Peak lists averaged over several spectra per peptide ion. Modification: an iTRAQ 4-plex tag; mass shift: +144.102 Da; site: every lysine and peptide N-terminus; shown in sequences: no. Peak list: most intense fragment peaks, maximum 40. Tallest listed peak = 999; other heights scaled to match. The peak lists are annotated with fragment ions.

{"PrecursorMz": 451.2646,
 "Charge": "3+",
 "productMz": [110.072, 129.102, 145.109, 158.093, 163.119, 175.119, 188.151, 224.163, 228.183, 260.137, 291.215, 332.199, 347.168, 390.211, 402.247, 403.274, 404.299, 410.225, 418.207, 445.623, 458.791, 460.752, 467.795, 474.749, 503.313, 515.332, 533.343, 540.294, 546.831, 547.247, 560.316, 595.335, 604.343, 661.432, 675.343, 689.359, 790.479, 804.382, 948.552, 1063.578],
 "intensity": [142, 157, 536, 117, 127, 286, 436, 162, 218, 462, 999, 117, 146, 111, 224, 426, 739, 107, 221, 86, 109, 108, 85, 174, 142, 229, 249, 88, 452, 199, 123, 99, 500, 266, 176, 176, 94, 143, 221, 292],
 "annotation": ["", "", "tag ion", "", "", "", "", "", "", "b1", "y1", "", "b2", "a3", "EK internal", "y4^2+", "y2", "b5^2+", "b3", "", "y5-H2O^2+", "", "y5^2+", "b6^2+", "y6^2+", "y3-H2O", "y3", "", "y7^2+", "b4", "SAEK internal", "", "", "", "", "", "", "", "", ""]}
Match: DSAEKELK (very strong)
PTMs: only the fixed ones
Molecular formula: C50[13C]9H102N13[15N]3O19
Share of listed intensity explained: 59%
Bonds covered: 7 of 7
Source protein: Glyceraldehyde-3-phosphate dehydrogenase GAPA1, chloroplastic (GAPA1, P25856)
Residues: 324-331

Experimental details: The sample is from Arabidopsis thaliana. Spectra were acquired by HCD fragmentation.